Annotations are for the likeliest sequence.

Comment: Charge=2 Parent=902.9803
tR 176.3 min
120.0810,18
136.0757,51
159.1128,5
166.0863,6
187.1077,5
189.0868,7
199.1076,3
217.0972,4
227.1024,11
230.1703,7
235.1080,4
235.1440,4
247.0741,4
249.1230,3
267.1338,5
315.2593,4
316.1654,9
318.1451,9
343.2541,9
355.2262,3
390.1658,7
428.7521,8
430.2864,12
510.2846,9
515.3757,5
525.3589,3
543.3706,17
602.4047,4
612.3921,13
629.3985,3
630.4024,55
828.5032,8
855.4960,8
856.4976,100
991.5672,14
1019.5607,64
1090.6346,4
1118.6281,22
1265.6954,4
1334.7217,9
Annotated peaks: y1 = 166.09, y2 = 267.13, b1 = 343.25, b2 = 430.29, b3 = 543.37, b4 = 630.40, b6 = 856.50, b7 = 1019.56, b8 = 1118.63, b9 = 1265.70, y2-H2O = 249.12, b3-H2O = 525.36, b4-H2O = 612.39, b10-H2O = 1334.72, a1 = 315.26, a3 = 515.38, a4 = 602.40, a6 = 828.50, a7 = 991.57, a8 = 1090.63, int. SV-CO = 159.11, int. SV = 187.11, int. ST = 189.09, int. PE-CO = 199.11, int. FS-H2O = 217.10, int. PE = 227.10, int. FS = 235.11, int. PEY = 390.17, F immonium = 120.08, Y immonium = 136.08, tag ion = 230.17
First choice: (+229.16)-ISLSPEYVFSVSTF [99%]
Modified residues: a TMT 6/10/11-plex tag on the N-terminus; Formula: C83[13C]4H130N15[15N]O25; Matched intensity: 89%; Bonds covered: 10 of 13; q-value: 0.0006; Observed mass: 1803.946 Da; Residues the ladder does not order: P5-E6, S10-S12

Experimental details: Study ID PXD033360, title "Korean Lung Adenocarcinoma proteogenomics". The analysed material came from Homo sapiens. Sample details: material: lung tissue; clinical group: never-smoker lung adenocarcinoma without EGFR or ALK alteration; extract: tryptic peptides, high-pH reversed-phase fraction, global proteome; fraction: 12. Digest: trypsin. The spectra come from Q Exactive, and fragmentation was by HCD.